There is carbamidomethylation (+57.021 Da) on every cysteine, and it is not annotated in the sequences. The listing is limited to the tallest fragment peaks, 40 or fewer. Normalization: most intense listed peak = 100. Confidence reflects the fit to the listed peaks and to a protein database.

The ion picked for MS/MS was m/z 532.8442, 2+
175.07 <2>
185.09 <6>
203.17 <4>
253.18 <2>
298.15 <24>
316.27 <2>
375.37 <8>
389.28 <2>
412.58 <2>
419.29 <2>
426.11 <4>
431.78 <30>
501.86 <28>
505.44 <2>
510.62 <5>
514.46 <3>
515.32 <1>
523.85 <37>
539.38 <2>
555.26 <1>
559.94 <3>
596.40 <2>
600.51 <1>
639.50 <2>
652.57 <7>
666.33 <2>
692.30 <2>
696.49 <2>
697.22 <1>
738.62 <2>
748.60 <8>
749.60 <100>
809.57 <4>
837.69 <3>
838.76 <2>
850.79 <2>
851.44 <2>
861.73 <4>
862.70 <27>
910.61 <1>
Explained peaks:
* 652.57 = y6
* 749.60 = y7
* 375.37 = y7 2+
* 862.70 = y8
* 431.78 = y8 2+
* 203.17 = b2
* 316.27 = b3
* 639.50 = b6
* 910.61 = b9
* 185.09 = b2-H2O
* 298.15 = b3-H2O
* 523.85 = p-H2O 2+
Proposed sequence: TTLPILTGIK(+8)
Match probability: 0.99
PTMs: a heavy SILAC label on K10 | Calculated mass: 1063.6732 Da | Precursor error: +0.6 ppm | Bonds covered: 5 of 9 | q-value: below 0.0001 | Observed mass: 1063.674 Da | Residues whose order the peaks leave open: T7-I9

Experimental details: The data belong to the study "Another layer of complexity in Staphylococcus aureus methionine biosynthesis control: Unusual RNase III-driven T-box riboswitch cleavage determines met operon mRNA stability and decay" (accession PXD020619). organism=Staphylococcus aureus subsp. aureus str. Newman. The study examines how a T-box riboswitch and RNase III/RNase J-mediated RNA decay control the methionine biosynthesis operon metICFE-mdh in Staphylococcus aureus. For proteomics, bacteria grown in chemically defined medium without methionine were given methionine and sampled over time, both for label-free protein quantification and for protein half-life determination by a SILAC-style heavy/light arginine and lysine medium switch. The peptides result from digestion with trypsin. The data were collected using CID fragmentation. Low-resolution MS/MS; allow 0.5 m/z on fragment masses.